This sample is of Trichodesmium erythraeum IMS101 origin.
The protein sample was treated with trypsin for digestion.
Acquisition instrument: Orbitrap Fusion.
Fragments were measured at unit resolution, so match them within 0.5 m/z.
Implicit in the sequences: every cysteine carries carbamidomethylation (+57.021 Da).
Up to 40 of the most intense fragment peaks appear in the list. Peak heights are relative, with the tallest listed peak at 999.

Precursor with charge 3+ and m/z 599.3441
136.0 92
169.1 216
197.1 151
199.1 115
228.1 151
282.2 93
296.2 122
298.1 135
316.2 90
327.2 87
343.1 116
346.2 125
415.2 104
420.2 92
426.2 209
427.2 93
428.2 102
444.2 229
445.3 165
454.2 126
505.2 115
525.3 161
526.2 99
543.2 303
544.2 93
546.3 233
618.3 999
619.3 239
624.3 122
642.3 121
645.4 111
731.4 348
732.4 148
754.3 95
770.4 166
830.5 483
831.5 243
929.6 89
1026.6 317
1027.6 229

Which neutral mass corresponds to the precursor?
1795.010 Da, from (m/z − 1.00728) × 3.

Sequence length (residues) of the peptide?
It contains 17 residues.

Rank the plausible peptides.
VQDTVVQPVVLPTTTAK
How sure: 99%
Other possibilities: none in contention

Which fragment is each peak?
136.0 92 unknown
169.1 216 unknown
197.1 151 unknown
199.1 115 unknown
228.1 151 b2
282.2 93 unknown
296.2 122 unknown
298.1 135 unknown
316.2 90 unknown
327.2 87 unknown
343.1 116 b3
346.2 125 unknown
415.2 104 unknown
420.2 92 y4
426.2 209 b4-H2O
427.2 93 unknown
428.2 102 unknown
444.2 229 b4
445.3 165 unknown
454.2 126 unknown
505.2 115 unknown
525.3 161 b5-H2O
526.2 99 unknown
543.2 303 b5
544.2 93 b5 M+1
546.3 233 unknown
618.3 999 y6
619.3 239 y6 M+1
624.3 122 b6-H2O
642.3 121 b6
645.4 111 unknown
731.4 348 y7
732.4 148 y7 M+1
754.3 95 unknown
770.4 166 b7
830.5 483 y8
831.5 243 y8 M+1
929.6 89 y9
1026.6 317 y10
1027.6 229 y10 M+1